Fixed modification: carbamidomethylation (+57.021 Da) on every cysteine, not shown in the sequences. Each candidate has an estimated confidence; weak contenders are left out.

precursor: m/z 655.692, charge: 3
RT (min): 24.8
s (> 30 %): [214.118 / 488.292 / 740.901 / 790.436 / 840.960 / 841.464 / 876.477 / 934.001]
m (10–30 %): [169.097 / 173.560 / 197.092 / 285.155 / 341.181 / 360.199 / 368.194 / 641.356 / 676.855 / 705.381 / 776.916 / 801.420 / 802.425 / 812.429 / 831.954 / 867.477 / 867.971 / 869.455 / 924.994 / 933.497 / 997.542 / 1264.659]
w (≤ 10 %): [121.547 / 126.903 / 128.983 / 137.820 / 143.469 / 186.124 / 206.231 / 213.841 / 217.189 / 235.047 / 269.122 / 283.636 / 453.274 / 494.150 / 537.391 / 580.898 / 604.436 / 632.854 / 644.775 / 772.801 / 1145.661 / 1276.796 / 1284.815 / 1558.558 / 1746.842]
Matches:
#1 VNATVAQQRPVPTDQGRK, probability 99%
Calculated mass: 1964.0552 Da
Backbone bonds with an ion: 11 of 17
Observed mass: 1964.054 Da
Stretches of unproven order: P10-V11, P12-D14, Q15-K18
Peak annotations: 488.292 y4 | 801.420 y7 | 997.542 y9 | 641.356 y11^2+ | 705.381 y12^2+ | 740.901 y13^2+ | 790.436 y14^2+ | 840.960 y15^2+ | 876.477 y16^2+ | 933.497 y17^2+ | 214.118 b2 | 285.155 b3 | 812.429 b8 | 831.954 y15-H2O^2+ | 867.477 y16-H2O^2+ | 867.971 y16-NH3^2+ | 924.994 y17-NH3^2+ | 197.092 b2-NH3 | 368.194 b4-H2O | 186.124 a2 | 802.425 y7 iso1 | 841.464 y15^2+ iso1 | 934.001 y17^2+ iso1

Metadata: The digestion used trypsin. The instrument in this experiment was Orbitrap Fusion.